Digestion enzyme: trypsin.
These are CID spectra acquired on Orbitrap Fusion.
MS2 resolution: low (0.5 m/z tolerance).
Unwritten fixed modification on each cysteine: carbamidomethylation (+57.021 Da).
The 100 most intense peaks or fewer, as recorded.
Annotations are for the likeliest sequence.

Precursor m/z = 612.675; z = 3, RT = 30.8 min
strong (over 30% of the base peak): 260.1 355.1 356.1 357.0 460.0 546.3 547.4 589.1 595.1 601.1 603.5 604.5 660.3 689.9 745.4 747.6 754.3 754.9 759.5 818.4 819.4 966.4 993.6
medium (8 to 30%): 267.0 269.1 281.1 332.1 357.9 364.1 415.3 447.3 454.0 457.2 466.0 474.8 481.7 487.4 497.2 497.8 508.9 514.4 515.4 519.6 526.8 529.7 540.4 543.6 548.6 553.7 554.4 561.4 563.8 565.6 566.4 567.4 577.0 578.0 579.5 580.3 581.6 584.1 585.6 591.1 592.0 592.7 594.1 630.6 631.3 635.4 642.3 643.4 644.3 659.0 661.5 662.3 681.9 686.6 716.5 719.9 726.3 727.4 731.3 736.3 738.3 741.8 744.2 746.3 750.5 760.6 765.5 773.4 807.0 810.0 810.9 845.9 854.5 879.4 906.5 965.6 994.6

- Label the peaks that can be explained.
  - y3 +GQK, 332.1
- y6 +AEK, 660.3
- y7 +V, 759.5
- y8 +F, 906.5
- y9 +S, 993.6
- y13^2+, 689.9
- y14^2+ +E, 754.3
- y15^2+ +K, 818.4
- b6, 643.4
- b9^2+ +TVS, 466.0
- y5 or b11^2+, 589.1
- y9 13C, 994.6

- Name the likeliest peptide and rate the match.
  SLKEGQTVSFVAEKGQK (very high)

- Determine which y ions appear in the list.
  y3, y6, y7, y8, y9, y13, y14 and y15.

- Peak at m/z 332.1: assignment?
  m/z 332.1 is labelled y3, which refers to the last 3 residues (GQK), charge 1+.

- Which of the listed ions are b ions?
  b6 and b9.